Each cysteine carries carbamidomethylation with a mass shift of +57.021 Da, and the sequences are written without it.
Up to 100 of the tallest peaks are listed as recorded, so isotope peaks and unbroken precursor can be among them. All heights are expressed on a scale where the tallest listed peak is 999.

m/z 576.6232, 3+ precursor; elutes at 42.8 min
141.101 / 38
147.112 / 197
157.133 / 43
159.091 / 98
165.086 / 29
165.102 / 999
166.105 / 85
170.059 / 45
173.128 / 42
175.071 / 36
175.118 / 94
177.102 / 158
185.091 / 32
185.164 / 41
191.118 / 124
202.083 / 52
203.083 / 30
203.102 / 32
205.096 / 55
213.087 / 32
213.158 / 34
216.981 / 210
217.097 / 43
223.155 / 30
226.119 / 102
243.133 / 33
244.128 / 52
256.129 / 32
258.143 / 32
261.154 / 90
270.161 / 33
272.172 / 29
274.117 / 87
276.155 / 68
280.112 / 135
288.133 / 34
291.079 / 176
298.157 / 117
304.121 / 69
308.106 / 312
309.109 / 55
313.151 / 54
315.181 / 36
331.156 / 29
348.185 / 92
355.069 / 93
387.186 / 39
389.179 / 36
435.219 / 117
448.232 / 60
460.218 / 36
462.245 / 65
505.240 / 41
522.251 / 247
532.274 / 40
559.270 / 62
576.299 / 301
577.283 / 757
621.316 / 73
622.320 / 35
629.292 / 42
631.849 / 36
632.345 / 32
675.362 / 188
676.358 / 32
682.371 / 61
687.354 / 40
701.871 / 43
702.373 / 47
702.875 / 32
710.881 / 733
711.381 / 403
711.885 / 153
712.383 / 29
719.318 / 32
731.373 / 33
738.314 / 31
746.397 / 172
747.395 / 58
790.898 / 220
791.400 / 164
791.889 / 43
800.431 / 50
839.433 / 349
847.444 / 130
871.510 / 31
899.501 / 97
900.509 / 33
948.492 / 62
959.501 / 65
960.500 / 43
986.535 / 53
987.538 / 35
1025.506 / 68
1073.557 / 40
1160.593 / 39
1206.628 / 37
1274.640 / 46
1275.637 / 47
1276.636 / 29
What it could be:
1) FCGTFRPGALVSSSNK - 99%
Elemental formula: C75H118N22O23S | Monoisotopic mass: 1726.8461 Da | Precursor error: +1.0 ppm | Matched intensity: 37% | Bonds covered: 11 of 15 | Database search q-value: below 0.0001 | Organism: Bos taurus
What each peak is: y14 2+ (710.881) | y14 2+ 13C (711.381) | b2 (308.106) | y5 (522.251) | y15 2+ (790.898) | y1 (147.112) | y15 2+ 13C (791.400) | y14 2+ 13C2 (711.885) | a2 (280.112) | y4 (435.219) | PGA internal (226.119) | y3 (348.185) | y2 (261.154) | y6 (621.316) | y10 (959.501) | GTFR internal (462.245) | y13 2+ (682.371) | b2 13C (309.109) | y2-NH3 (244.128) | y14-NH3 2+ (702.373) | b12-H2O (1275.637) | y10 13C (960.500) | y14-H2O 2+ (701.871) | b11 (1206.628) | y12 2+ (631.849) | y6 13C (622.320) | y14-NH3 2+ 13C (702.875) | y12 2+ 13C (632.345) | y14 2+ 13C3 (712.383) | b12-H2O 13C (1276.636) | y3-NH3 (331.156)

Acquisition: The sample comes from Bos taurus. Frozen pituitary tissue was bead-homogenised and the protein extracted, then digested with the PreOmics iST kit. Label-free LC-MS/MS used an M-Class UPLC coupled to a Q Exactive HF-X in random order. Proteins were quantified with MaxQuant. Sample conditions: material: anterior pituitary; time: 21 weeks of age. Enzymatic digestion was performed using trypsin. Fragmented by HCD.